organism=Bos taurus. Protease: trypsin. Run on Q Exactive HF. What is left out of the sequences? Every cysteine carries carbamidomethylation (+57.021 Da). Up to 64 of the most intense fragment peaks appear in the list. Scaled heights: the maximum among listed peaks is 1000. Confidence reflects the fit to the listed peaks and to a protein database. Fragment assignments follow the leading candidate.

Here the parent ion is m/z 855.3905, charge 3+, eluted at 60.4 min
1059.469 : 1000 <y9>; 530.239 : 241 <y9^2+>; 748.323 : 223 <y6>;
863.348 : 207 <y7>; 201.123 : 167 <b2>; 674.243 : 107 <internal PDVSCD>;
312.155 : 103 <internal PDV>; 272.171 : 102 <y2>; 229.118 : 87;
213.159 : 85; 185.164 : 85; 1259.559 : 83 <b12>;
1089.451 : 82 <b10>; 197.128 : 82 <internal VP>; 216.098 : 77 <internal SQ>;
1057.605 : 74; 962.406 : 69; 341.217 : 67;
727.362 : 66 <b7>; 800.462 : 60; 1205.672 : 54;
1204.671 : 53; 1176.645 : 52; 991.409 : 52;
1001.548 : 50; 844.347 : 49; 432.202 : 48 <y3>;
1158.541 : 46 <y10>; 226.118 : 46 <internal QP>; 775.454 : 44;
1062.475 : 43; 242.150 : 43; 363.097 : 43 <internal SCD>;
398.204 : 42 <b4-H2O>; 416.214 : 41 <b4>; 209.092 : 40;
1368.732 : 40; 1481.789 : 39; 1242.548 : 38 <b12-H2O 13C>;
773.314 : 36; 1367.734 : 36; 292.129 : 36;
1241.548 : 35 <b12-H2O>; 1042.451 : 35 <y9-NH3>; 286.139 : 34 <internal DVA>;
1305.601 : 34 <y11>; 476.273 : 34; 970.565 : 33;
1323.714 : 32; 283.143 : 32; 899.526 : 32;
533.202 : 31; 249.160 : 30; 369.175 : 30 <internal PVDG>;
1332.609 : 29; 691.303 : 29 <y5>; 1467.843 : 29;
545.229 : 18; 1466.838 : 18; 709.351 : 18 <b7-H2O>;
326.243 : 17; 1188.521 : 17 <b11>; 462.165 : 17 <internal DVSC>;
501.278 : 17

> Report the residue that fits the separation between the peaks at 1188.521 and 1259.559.
With a residue mass of 71.037, alanine (A) matches the gap of 71.038.

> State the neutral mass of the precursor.
2563.150 Da [(m/z − 1.00728) × 3].

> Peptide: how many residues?
Residues: 23.

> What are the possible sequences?
SLSQPDVSCDVAFVPVDGCVCPR, firm

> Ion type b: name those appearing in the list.
b2, b4, b7, b10, b11 and b12.

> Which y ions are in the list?
y2, y3, y5, y6, y7, y9, y10 and y11.